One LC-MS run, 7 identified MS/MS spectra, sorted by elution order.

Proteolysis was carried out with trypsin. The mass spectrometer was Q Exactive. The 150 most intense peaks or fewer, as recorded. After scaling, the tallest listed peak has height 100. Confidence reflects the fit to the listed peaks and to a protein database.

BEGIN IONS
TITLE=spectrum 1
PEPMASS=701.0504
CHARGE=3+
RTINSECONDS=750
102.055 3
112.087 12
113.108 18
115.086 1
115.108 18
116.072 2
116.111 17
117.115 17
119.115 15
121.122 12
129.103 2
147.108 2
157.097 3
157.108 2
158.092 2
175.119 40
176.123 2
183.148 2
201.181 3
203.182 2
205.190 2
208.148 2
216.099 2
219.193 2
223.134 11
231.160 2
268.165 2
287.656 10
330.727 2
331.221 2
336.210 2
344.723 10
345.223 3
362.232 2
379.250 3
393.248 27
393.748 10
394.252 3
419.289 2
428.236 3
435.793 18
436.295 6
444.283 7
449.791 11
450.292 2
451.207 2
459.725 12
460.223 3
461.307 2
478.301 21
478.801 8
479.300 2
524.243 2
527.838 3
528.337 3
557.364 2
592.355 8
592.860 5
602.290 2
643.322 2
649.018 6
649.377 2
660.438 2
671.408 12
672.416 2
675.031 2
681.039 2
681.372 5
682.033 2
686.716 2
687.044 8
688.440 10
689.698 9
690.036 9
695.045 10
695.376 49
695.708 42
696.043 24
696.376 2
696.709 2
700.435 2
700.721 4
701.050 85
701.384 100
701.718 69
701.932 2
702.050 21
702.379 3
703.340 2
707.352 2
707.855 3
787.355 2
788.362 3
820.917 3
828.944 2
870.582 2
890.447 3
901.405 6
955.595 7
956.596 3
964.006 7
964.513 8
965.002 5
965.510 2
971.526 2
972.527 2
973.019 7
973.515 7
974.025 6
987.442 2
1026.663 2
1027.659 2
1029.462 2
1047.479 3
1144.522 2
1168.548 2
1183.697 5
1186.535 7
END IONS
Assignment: [+304.2054]-RLNPIGVENTEENRR (0.99)
Modifications: an iTRAQ 8-plex tag on the N-terminus
Elemental formula: C80[13C]7H149N30[15N]O29
Matched intensity: 83%
From protein: Fructose-bisphosphate aldolase (A0A162BDC4)
Ions assigned: [(102.055, "imm(E)"), (112.087, "imm(R-17)"), (113.108, "reporter ion"), (115.108, "reporter ion"), (116.111, "reporter ion"), (117.115, "reporter ion"), (119.115, "reporter ion"), (121.122, "reporter ion"), (129.103, "GV-28 internal"), (157.097, "GV internal"), (157.108, "y1-18"), (158.092, "y1-17"), (175.119, "y1"), (176.123, "y1 13C"), (216.099, "NT internal"), (223.134, "y3^2+"), (231.160, "b1^2+"), (268.165, "PIG internal"), (287.656, "y4^2+"), (331.221, "y2"), (336.210, "b3-17^2+"), (344.723, "b3^2+"), (345.223, "b3^2+ 13C"), (393.248, "b4^2+"), (393.748, "b4^2+ 13C"), (394.252, "b4^2+ 13C2"), (428.236, "y3-17"), (449.791, "b5^2+"), (450.292, "b5^2+ 13C"), (451.207, "y7-17^2+"), (459.725, "y7^2+"), (460.223, "y7^2+ 13C"), (461.307, "b1"), (478.301, "b6^2+"), (478.801, "b6^2+ 13C"), (479.300, "b6^2+ 13C2"), (524.243, "y8^2+"), (527.838, "b7^2+"), (528.337, "b7^2+ 13C"), (557.364, "b2-17"), (592.355, "b8^2+"), (592.860, "b8^2+ 13C"), (602.290, "y10^2+"), (649.377, "b9^2+"), (660.438, "a3"), (671.408, "b3-17"), (672.416, "b3-17 13C"), (688.440, "b3"), (695.045, "precursor-18^3+"), (695.376, "precursor-17^3+"), (695.708, "precursor-17^3+ 13C"), (696.043, "precursor-17^3+ 13C2"), (696.376, "precursor-17^3+ 13C3"), (701.050, "precursor^3+"), (701.384, "precursor^3+ 13C"), (701.718, "precursor^3+ 13C2"), (702.050, "precursor^3+ 13C3"), (703.340, "y5"), (707.352, "y12^2+"), (707.855, "y12^2+ 13C"), (820.917, "y14^2+"), (828.944, "b12^2+"), (901.405, "y7-17"), (955.595, "b6"), (956.596, "b6 13C"), (964.006, "b14^2+"), (964.513, "b14^2+ 13C"), (1029.462, "y8-18"), (1047.479, "y8"), (1183.697, "b8"), (1186.535, "y10-17")]

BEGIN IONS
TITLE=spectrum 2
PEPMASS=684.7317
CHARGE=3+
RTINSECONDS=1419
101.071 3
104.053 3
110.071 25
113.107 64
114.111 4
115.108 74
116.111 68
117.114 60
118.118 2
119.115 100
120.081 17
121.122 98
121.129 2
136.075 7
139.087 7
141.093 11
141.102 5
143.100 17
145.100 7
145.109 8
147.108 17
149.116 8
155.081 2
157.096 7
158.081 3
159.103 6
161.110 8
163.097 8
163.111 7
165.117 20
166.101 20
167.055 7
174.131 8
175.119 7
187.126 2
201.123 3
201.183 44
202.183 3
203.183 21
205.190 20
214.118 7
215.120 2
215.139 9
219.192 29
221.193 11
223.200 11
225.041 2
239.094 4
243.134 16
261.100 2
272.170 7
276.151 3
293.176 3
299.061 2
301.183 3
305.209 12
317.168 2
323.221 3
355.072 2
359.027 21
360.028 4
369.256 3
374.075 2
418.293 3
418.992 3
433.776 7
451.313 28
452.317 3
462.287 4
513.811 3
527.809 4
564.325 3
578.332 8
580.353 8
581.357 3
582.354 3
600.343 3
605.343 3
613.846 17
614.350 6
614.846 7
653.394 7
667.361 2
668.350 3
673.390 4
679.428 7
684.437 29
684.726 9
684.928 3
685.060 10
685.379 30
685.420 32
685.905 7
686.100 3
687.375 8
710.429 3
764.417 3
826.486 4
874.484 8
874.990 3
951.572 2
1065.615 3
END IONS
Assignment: [+304.2054]-K[+304.2054]EGMTAFVEK[+304.2054] (0.99)
Modifications: an iTRAQ 8-plex tag on the N-terminus, an iTRAQ 8-plex tag on K1 and an iTRAQ 8-plex tag on K10
Elemental formula: C71[13C]21H154N21[15N]3O25S
Matched intensity: 49%
Ions assigned: [(104.053, "imm(M)"), (113.107, "reporter ion"), (114.111, "reporter ion"), (115.108, "reporter ion"), (116.111, "reporter ion"), (117.114, "reporter ion"), (118.118, "reporter ion"), (119.115, "reporter ion"), (121.122, "reporter ion"), (305.209, "tag ion"), (369.256, "b1^2+"), (433.776, "b2^2+"), (451.313, "y1"), (452.317, "y1 13C"), (462.287, "b3^2+"), (527.809, "b4^2+"), (578.332, "b5^2+"), (580.353, "y2"), (581.357, "y2 13C"), (613.846, "b6^2+"), (614.350, "b6^2+ 13C"), (614.846, "b6^2+ 13C2"), (679.428, "y3"), (684.726, "precursor^3+"), (685.060, "precursor^3+ 13C"), (687.375, "b7^2+"), (826.486, "y4")]

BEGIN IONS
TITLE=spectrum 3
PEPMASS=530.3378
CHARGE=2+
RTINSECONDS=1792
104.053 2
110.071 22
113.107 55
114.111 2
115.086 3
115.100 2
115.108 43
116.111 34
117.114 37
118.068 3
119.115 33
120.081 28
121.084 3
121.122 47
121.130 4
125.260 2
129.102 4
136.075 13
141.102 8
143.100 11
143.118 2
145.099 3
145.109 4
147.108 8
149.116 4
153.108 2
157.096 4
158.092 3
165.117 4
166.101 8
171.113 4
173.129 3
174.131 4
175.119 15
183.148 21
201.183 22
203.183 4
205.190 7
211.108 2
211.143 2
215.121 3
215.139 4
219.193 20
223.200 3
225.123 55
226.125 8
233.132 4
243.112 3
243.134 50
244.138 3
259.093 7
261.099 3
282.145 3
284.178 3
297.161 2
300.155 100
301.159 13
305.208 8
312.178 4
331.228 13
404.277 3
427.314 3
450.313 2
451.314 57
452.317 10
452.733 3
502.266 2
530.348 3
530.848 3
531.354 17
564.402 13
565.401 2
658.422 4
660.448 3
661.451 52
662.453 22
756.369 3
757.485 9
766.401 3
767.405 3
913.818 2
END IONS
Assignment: [+42.0106]-SIGVPIK[+304.2054] (0.90)
Modifications: acetylation on the N-terminus and an iTRAQ 8-plex tag on K7
Elemental formula: C42[13C]7H86N11[15N]O13
Matched intensity: 68%
Ions assigned: [(113.107, "reporter ion"), (114.111, "reporter ion"), (115.108, "reporter ion"), (116.111, "reporter ion"), (117.114, "reporter ion"), (119.115, "reporter ion"), (121.122, "reporter ion"), (129.102, "GV-28 internal"), (143.118, "IG-28 internal"), (157.096, "GV internal"), (171.113, "IG internal"), (183.148, "PI-28 internal"), (211.143, "PI internal"), (215.139, "a2"), (225.123, "b2-18"), (226.125, "b2-18 13C"), (243.134, "b2"), (244.138, "b2 13C"), (282.145, "b3-18"), (300.155, "b3"), (301.159, "b3 13C"), (451.314, "y1"), (452.317, "y1 13C"), (564.402, "y2"), (565.401, "y2 13C"), (661.451, "y3"), (662.453, "y3 13C")]

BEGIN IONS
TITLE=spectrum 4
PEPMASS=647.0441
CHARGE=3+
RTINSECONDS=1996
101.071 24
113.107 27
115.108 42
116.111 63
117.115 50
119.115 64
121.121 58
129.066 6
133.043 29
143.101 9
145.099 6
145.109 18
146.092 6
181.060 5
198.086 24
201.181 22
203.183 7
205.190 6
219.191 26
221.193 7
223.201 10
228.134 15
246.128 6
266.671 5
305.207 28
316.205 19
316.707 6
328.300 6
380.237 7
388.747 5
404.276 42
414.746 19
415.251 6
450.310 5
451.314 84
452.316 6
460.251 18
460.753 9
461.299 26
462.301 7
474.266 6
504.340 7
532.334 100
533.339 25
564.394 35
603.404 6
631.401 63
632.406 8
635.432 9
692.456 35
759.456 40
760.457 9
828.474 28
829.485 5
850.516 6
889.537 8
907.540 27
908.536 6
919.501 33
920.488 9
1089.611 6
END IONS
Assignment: [+304.2054]-VGAVQC[+57.0215]LGGTGALK[+304.2054] (0.99)
Modifications: an iTRAQ 8-plex tag on the N-terminus, carbamidomethylation on C6 and an iTRAQ 8-plex tag on K14
Elemental formula: C70[13C]14H147N23[15N]2O24S
Matched intensity: 74%
From protein: aspartate transaminase (GOT1, A0A7R5UCR4)
Ions assigned: [(101.071, "imm(Q)"), (113.107, "reporter ion"), (115.108, "reporter ion"), (116.111, "reporter ion"), (117.115, "reporter ion"), (119.115, "reporter ion"), (121.121, "reporter ion"), (129.066, "GA internal"), (133.043, "imm(C(cam))"), (228.134, "VQ internal"), (305.207, "tag ion"), (388.747, "y5-17^2+"), (404.276, "b1"), (451.314, "y1"), (452.316, "y1 13C"), (461.299, "b2"), (462.301, "b2 13C"), (504.340, "a3"), (532.334, "b3"), (533.339, "b3 13C"), (564.394, "y2"), (603.404, "a4"), (631.401, "b4"), (632.406, "b4 13C"), (635.432, "y3"), (692.456, "y4"), (759.456, "b5"), (760.457, "b5 13C"), (850.516, "y6"), (889.537, "y7-18"), (907.540, "y7"), (908.536, "y7 13C")]

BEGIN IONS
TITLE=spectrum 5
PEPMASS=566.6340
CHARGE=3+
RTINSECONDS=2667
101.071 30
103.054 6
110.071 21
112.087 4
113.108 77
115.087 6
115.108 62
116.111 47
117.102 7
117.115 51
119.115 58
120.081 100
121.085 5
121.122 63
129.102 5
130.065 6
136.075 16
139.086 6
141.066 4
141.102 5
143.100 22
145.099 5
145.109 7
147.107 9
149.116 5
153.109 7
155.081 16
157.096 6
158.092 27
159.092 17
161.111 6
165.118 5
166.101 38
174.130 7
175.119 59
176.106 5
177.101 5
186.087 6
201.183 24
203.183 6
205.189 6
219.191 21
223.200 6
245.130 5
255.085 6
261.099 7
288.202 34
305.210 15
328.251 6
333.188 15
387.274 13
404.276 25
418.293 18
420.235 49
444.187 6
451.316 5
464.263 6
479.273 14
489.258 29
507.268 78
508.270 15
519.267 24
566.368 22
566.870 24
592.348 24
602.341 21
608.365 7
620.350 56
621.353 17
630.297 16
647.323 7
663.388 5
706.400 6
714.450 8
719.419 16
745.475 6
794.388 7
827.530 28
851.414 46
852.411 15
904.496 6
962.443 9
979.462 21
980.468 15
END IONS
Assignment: [+304.2054]-DSIVQGFQWGTR (0.99)
Modifications: an iTRAQ 8-plex tag on the N-terminus
Elemental formula: C69[13C]7H116N21[15N]O22
Matched intensity: 62%
Ions assigned: [(101.071, "imm(Q)"), (112.087, "imm(R-17)"), (113.108, "reporter ion"), (115.108, "reporter ion"), (116.111, "reporter ion"), (117.102, "reporter ion"), (117.115, "reporter ion"), (119.115, "reporter ion"), (121.122, "reporter ion"), (158.092, "y1-17"), (159.092, "imm(W)"), (175.119, "y1"), (186.087, "QG internal"), (305.210, "tag ion"), (333.188, "y3"), (420.235, "b1"), (479.273, "a2"), (489.258, "b2-18"), (507.268, "b2"), (508.270, "b2 13C"), (519.267, "y4"), (592.348, "a3"), (602.341, "b3-18"), (620.350, "b3"), (621.353, "b3 13C"), (630.297, "y5-17"), (647.323, "y5"), (719.419, "b4"), (794.388, "y6"), (851.414, "y7"), (852.411, "y7 13C"), (904.496, "b6"), (962.443, "y8-17"), (979.462, "y8"), (980.468, "y8 13C")]

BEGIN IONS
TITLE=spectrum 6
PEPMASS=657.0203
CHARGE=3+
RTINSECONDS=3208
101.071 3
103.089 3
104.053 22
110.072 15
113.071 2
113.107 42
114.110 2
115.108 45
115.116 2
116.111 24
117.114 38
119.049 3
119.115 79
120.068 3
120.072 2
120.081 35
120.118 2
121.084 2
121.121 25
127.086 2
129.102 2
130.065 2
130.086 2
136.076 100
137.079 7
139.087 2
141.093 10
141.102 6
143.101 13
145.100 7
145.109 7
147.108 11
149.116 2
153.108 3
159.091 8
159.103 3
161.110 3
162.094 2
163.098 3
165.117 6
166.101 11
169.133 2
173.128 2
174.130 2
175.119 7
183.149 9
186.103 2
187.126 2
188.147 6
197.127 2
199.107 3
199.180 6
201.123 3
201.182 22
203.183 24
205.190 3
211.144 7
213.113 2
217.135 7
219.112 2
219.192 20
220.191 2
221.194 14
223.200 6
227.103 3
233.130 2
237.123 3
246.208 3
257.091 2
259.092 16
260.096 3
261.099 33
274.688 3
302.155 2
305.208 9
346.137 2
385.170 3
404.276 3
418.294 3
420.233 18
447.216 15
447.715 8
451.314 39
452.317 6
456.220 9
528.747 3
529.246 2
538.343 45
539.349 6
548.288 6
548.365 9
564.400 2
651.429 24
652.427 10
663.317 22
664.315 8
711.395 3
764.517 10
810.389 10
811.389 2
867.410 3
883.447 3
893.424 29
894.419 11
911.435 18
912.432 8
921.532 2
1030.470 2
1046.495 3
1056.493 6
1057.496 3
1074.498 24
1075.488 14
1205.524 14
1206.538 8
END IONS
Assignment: [+304.2054]-DQDFTYMILSK[+304.2054] (0.99)
Modifications: an iTRAQ 8-plex tag on the N-terminus and an iTRAQ 8-plex tag on K11
Elemental formula: C75[13C]14H141N19[15N]2O26S
Matched intensity: 59%
Ions assigned: [(101.071, "imm(Q)"), (104.053, "imm(M)"), (113.107, "reporter ion"), (114.110, "reporter ion"), (115.108, "reporter ion"), (115.116, "reporter ion"), (116.111, "reporter ion"), (117.114, "reporter ion"), (119.115, "reporter ion"), (120.118, "reporter ion"), (121.121, "reporter ion"), (136.076, "imm(Y)"), (137.079, "imm(Y) 13C"), (173.128, "LS-28 internal"), (201.123, "LS internal"), (305.208, "tag ion"), (420.233, "b1"), (451.314, "y1"), (452.317, "y1 13C"), (538.343, "y2"), (539.349, "y2 13C"), (548.288, "b2"), (651.429, "y3"), (652.427, "y3 13C"), (663.317, "b3"), (664.315, "b3 13C"), (711.395, "y9^2+"), (764.517, "y4"), (810.389, "b4"), (811.389, "b4 13C"), (893.424, "b5-18"), (911.435, "b5"), (912.432, "b5 13C"), (1046.495, "a6"), (1056.493, "b6-18"), (1057.496, "b6-18 13C"), (1074.498, "b6"), (1205.524, "b7")]

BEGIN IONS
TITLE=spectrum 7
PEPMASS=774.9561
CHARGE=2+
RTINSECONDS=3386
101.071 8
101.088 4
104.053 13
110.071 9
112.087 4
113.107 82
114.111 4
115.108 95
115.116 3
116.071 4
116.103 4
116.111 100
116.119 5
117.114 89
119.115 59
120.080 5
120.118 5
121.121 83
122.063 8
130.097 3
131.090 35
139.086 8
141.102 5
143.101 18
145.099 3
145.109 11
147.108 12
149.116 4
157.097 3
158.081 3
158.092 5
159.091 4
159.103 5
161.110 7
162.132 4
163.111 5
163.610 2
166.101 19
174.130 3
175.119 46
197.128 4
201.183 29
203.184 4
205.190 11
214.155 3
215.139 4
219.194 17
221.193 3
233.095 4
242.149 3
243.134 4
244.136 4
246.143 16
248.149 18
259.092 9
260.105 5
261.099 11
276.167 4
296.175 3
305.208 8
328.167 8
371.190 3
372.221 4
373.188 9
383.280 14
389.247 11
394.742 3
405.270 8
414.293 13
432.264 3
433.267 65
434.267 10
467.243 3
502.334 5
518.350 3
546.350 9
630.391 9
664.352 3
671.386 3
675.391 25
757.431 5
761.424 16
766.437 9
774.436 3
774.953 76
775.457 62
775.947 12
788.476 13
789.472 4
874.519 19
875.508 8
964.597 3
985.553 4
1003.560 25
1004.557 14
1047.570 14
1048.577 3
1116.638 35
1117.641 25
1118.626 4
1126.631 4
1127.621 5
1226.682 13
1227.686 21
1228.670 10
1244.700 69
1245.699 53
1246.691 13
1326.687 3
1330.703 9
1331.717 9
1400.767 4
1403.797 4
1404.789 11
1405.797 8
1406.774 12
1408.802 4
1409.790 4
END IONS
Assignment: [+304.2054]-QLEIMQILTR (0.99)
Modifications: an iTRAQ 8-plex tag on the N-terminus
Elemental formula: C61[13C]7H121N18[15N]O19S
Matched intensity: 62%
From protein: Caspase-7 (A0A2D0VJJ7)
Ions assigned: [(101.071, "imm(Q)"), (104.053, "imm(M)"), (112.087, "imm(R-17)"), (113.107, "reporter ion"), (114.111, "reporter ion"), (115.108, "reporter ion"), (115.116, "reporter ion"), (116.103, "reporter ion"), (116.111, "reporter ion"), (116.119, "reporter ion"), (117.114, "reporter ion"), (119.115, "reporter ion"), (120.118, "reporter ion"), (121.121, "reporter ion"), (158.092, "y1-17"), (175.119, "y1"), (276.167, "y2"), (305.208, "tag ion"), (372.221, "y3-17"), (373.188, "IMQ internal"), (389.247, "y3"), (405.270, "a1"), (433.267, "b1"), (434.267, "b1 13C"), (502.334, "y4"), (518.350, "a2"), (546.350, "b2"), (630.391, "y5"), (675.391, "b3"), (761.424, "y6"), (766.437, "precursor-17^2+"), (774.953, "precursor^2+"), (775.457, "precursor^2+ 13C"), (788.476, "b4"), (789.472, "b4 13C"), (874.519, "y7"), (985.553, "y8-18"), (1003.560, "y8"), (1004.557, "y8 13C"), (1047.570, "b6"), (1048.577, "b6 13C"), (1116.638, "y9"), (1117.641, "y9 13C")]